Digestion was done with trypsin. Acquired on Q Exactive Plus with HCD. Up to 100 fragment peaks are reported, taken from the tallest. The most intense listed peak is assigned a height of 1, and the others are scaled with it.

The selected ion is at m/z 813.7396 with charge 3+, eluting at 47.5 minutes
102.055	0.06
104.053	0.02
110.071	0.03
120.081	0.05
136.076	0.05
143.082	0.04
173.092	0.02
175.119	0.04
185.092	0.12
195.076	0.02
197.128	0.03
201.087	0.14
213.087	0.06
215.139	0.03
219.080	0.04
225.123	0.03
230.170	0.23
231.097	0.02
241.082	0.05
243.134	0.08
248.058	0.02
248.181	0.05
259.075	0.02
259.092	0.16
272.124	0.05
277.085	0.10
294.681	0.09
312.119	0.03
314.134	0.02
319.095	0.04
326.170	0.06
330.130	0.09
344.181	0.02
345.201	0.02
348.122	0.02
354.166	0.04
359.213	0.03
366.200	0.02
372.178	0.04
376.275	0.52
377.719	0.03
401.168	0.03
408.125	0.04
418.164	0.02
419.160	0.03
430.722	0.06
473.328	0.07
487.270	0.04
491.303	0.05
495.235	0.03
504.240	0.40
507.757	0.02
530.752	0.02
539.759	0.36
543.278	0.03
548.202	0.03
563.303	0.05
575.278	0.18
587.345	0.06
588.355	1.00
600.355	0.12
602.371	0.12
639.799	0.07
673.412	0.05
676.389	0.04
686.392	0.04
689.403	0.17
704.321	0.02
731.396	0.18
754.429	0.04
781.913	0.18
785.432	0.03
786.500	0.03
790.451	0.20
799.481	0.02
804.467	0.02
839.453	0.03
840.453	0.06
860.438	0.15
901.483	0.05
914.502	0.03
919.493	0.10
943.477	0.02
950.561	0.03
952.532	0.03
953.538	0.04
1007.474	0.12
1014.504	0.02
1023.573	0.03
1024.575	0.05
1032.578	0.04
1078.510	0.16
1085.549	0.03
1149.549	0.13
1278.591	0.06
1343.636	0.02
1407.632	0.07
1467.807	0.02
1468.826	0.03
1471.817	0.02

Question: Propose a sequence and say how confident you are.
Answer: (tmt)-EQLMEM(ox)AAEELETTPDK(tmt)
ID confidence: 99%

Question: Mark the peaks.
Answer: 376.275 -> y(1), 491.303 -> y(2), 588.355 -> y(3), 294.681 -> y(3)(2+), 689.403 -> y(4), 345.201 -> y(4)(2+), 790.451 -> y(5), 919.493 -> y(6), 1032.578 -> y(7), 359.213 -> b(1), 487.270 -> b(2), 600.355 -> b(3), 731.396 -> b(4), 860.438 -> b(5), 1007.474 -> b(6), 1078.510 -> b(7), 1149.549 -> b(8), 1278.591 -> b(9), 1407.632 -> b(10), 901.483 -> y(6)-H2O, 943.477 -> b(6)-CH4SO, 1085.549 -> b(8)-CH4SO, 1343.636 -> b(10)-CH4SO, 143.082 -> int. AA, 173.092 -> int. AE-CO, 185.092 -> int. PD-CO, 201.087 -> int. AE, 213.087 -> int. PD, 215.139 -> int. EL-CO, 219.080 -> int. M(ox)A, 225.123 -> int. EL-H2O, 231.097 -> int. ET, 241.082 -> int. EE-H2O, 243.134 -> int. EL, 259.075 -> int. EM(ox)-H2O, 259.092 -> int. EE, 272.124 -> int. AAE, 277.085 -> int. EM(ox), 312.119 -> int. AEE-H2O, 314.134 -> int. TPD, 326.170 -> int. LET-H2O, 330.130 -> int. AEE, 344.181 -> int. LET, 348.122 -> int. EM(ox)A, 354.166 -> int. EEL-H2O, 372.178 -> int. EEL, 401.168 -> int. AAEE, 408.125 -> int. MEM(ox), 419.160 -> int. EM(ox)AA, 102.055 -> imm(E), 104.053 -> imm(M), 230.170 -> tag ion
Likely interfering peptide: (tmt)-GFELYIAPEK(tmt), charge 2, m/z 812.97; its peaks: 563.303 -> b(3), 602.371 -> y(3), 673.412 -> y(4), 676.389 -> b(4), 839.453 -> b(5), 952.532 -> b(6), 1023.573 -> b(7)